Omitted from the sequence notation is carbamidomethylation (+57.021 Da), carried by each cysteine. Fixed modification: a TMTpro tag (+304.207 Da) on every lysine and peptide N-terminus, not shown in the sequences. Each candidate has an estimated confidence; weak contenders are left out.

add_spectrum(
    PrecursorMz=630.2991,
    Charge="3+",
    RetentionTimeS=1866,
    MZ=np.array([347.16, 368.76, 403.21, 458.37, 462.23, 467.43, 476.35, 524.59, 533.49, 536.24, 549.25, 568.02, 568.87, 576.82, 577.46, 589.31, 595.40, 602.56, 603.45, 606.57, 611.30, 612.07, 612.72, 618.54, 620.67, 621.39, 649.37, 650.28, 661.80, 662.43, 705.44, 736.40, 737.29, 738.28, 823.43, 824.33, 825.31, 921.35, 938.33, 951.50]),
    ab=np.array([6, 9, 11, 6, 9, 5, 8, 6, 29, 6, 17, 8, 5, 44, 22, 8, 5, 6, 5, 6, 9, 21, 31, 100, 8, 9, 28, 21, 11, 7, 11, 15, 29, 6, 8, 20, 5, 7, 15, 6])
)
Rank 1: SSGISSQNSSTSDGDR - 0.99
Modified residues: only the fixed ones
Chemical formula: C66[13C]7H122N22[15N]2O34
Error: +1.3 ppm
Share of listed intensity explained: 55%
Backbone bonds with an ion: 11 of 15
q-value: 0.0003
Protein: CDKN2A-interacting protein (CDKN2AIP, Q9NXV6)
Species: Homo sapiens
Measured neutral mass: 1887.875 Da
Peaks accounted for: 576.82 [b9^2], 737.29 [y7], 533.49 [b8^2], 649.37 [b4], 577.46 [y11^2], 650.28 [y6], 824.33 [y8], 549.25 [y5], 736.40 [b5], 938.33 [y9], 705.44 [b12-H2O^2], 661.80 [b11-H2O^2], 462.23 [y4], 611.30 [b10-H2O^2], 823.43 [b6], 921.35 [y9-NH3], 347.16 [y3], 951.50 [b7], 738.28 [y7 iso1], 536.24 [b3], 825.31 [y8 iso1]

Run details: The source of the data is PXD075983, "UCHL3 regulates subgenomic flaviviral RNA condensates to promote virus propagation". Organism of origin: Homo sapiens. Sample conditions: strain: HEK293; material: streptavidin pulldown of cell lysate; extract: biotinylated proteins (BASU proximity labelling, streptavidin enrichment); mixed conditions: ZIKV sfRNA-BoxB or control RNA motif, Zika virus or mock infection. The proteins had been digested by trypsin. MS2 spectra: CID, acquired on Q Exactive HF. Fragment m/z values are accurate only to about 0.5.